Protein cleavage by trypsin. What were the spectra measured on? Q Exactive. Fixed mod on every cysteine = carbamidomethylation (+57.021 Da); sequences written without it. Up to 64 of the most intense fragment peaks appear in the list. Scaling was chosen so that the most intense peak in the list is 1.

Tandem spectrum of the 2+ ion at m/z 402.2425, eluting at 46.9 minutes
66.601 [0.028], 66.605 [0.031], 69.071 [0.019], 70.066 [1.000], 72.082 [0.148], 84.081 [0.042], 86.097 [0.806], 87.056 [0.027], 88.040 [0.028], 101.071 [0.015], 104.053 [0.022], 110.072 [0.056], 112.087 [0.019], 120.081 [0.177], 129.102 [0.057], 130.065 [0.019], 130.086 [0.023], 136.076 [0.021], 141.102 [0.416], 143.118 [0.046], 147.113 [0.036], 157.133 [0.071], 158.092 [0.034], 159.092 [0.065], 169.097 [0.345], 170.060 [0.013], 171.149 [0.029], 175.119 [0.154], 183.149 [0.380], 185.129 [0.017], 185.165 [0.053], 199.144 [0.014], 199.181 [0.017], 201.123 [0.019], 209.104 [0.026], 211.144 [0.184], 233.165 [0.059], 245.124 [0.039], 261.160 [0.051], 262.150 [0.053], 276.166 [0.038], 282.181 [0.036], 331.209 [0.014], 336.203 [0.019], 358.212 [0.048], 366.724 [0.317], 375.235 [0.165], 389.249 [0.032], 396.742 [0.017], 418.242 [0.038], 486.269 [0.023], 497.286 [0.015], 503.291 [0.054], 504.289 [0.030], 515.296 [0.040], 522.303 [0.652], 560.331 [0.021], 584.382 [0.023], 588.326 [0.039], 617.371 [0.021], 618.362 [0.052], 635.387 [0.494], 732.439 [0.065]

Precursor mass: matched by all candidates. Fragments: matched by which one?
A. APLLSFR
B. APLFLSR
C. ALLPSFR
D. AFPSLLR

B: APLFLSR.

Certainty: 0.99
Peak identities: 70.066 -> immonium P; 86.097 -> immonium L/I; 522.303 -> y4+; 635.387 -> y5+; 141.102 -> a2+; 183.149 -> int PL-CO; 169.097 -> b2+; 366.724 -> y6++; 211.144 -> int PL; 120.081 -> immonium F; 375.235 -> y3+; 175.119 -> y1+; 732.439 -> y6+; 233.165 -> int LF-CO; 262.150 -> y2+; 618.362 -> y5-NH3+; 261.160 -> int LF; 358.212 -> y3-NH3+; 245.124 -> y2-NH3+; 282.181 -> b3+; 158.092 -> y1-NH3+; 504.289 -> y4-H2O+; 617.371 -> y5-H2O+; 112.087 -> immonium R-NH3; 201.123 -> int LS